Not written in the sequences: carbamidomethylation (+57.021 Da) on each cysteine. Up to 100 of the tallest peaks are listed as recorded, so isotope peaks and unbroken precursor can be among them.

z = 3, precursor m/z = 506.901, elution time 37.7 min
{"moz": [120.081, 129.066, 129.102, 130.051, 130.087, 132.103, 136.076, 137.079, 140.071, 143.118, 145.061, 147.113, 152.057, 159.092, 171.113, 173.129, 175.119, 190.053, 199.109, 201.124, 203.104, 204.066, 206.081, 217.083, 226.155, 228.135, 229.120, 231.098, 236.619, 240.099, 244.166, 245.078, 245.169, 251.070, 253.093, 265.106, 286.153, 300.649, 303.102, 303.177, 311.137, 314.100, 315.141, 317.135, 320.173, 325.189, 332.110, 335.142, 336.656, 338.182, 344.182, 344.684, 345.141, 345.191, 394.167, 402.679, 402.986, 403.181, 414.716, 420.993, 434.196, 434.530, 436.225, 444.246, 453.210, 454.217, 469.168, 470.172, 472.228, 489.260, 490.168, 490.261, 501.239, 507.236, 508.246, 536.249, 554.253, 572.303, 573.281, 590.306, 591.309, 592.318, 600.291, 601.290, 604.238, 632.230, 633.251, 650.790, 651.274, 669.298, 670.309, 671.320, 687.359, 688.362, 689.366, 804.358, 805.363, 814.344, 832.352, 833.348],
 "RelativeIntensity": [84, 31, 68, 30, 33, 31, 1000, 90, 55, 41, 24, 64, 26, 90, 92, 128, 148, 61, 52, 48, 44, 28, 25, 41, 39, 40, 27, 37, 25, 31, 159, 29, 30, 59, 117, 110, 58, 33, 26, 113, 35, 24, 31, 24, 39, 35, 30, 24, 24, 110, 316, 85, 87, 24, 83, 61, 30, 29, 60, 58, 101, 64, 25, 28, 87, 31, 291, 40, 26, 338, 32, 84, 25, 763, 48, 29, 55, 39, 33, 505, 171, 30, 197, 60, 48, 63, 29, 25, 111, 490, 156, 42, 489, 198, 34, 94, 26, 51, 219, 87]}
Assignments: 175.119: y1+, 303.177: y2+, 489.260: y3+, 590.306: y4+, 687.359: y5+, 344.182: y5++, 201.124: b2+, 338.182: b3+, 453.210: b4+, 554.253: b5+, 335.142: b6++, 832.352: b7+, 286.153: y2-NH3+, 472.228: y3-NH3+, 236.619: y3-NH3++, 573.281: y4-NH3+, 650.790: y10-H2O++, 320.173: b3-H2O+, 536.249: b5-H2O+, 651.274: b6-H2O+, 814.344: b7-H2O+, 173.129: a2+, 804.358: a7+, 171.113: internal PT-CO, 199.109: internal PT, 217.083: internal DT, 253.093: internal HD, 314.100: internal DTD-H2O, 332.110: internal DTD, 469.168: internal HDTD, 136.076: immonium Y, 159.092: immonium W, 137.079: immonium Y isotope, 344.684: y5++ isotope, 454.217: b4+ isotope, 470.172: internal HDTD isotope, 490.261: y3+ isotope, 591.309: y4+ isotope, 592.318: y4+ 2nd isotope, 688.362: y5+ isotope, 689.366: y5+ 2nd isotope, 805.363: a7+ isotope, 833.348: b7+ isotope
Match: SLHDTDYPTWQR (very high)
Mods: none
Formula: C67H95N19O22
Calculated mass: 1517.6899 Da
Bonds covered: 10 of 11
Protein match: DNA, SC111 (AO090701000867, Q2U7E8)
Location: 73-84
Observed mass: 1517.681 Da
Cleavage: one end was not made by the enzyme
Order not fixed by the main ion series: S1-L2

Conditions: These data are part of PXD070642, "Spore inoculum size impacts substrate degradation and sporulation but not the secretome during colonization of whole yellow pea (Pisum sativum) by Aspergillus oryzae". The study covers Lathyrus oleraceus and Aspergillus oryzae RIB40. Sample details: material: aqueous extract of colonized pea; time: 7 days; medium: whole yellow pea (solid-state fermentation). Peptides were produced with trypsin as the protease. The mass spectrometer used for acquisition was Orbitrap Exploris 480.